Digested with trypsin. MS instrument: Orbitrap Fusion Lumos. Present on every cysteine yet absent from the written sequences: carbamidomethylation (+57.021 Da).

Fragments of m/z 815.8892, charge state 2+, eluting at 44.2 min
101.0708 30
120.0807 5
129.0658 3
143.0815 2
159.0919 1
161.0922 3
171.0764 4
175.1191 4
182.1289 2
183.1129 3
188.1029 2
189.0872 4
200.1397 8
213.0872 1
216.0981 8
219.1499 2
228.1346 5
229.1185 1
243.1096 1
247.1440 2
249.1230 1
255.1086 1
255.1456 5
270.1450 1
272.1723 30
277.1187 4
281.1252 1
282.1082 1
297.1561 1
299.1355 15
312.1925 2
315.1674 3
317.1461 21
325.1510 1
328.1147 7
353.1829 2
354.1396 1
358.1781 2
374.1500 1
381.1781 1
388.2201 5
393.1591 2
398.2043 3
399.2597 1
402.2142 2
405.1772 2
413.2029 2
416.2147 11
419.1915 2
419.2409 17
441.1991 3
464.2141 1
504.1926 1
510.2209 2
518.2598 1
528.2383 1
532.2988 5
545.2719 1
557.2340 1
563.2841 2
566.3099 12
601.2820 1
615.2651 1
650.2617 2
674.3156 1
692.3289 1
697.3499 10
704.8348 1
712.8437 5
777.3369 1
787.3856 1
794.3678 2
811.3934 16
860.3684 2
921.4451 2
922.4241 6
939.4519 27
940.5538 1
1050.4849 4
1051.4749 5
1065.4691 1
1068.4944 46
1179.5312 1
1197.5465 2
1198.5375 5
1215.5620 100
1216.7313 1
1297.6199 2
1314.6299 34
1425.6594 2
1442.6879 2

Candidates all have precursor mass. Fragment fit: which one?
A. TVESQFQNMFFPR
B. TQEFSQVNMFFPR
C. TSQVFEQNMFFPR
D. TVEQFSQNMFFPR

C: TSQVFEQNMFFPR.

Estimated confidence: 99%
What each peak is: 101.07 -> imm Q; 120.08 -> imm F; 161.09 -> a(2); 171.08 -> b(2)-H2O; 175.12 -> y(1); 188.10 -> internal SQ-CO; 189.09 -> b(2); 200.14 -> internal QV-CO; 216.10 -> internal SQ; 219.15 -> internal VF-CO; 228.13 -> internal QV; 243.11 -> internal QN; 247.14 -> internal VF; 249.12 -> internal FE-CO; 255.15 -> y(2)-NH3; 272.17 -> y(2); 277.12 -> internal FE; 297.16 -> internal SQV-H2O; 299.14 -> b(3)-H2O; 315.17 -> internal SQV; 317.15 -> b(3); 374.15 -> internal QNM; 388.22 -> a(4); 393.16 -> internal NMF; 398.20 -> b(4)-H2O; 402.21 -> y(3)-NH3; 405.18 -> internal FEQ; 416.21 -> b(4); 419.24 -> y(3); 545.27 -> b(5)-H2O; 563.28 -> b(5); 566.31 -> y(4); 674.32 -> b(6)-H2O; 692.33 -> b(6); 697.35 -> y(5); 712.84 -> y(11)-H2O^2; 794.37 -> y(6)-NH3; 811.39 -> y(6); 922.42 -> y(7)-NH3; 939.45 -> y(7); 1050.48 -> y(8)-H2O; 1051.47 -> y(8)-NH3; 1065.47 -> b(9); 1068.49 -> y(8); 1197.55 -> y(9)-H2O; 1198.54 -> y(9)-NH3; 1215.56 -> y(9); 1314.63 -> y(10); 1425.66 -> y(11)-NH3; 1442.69 -> y(11)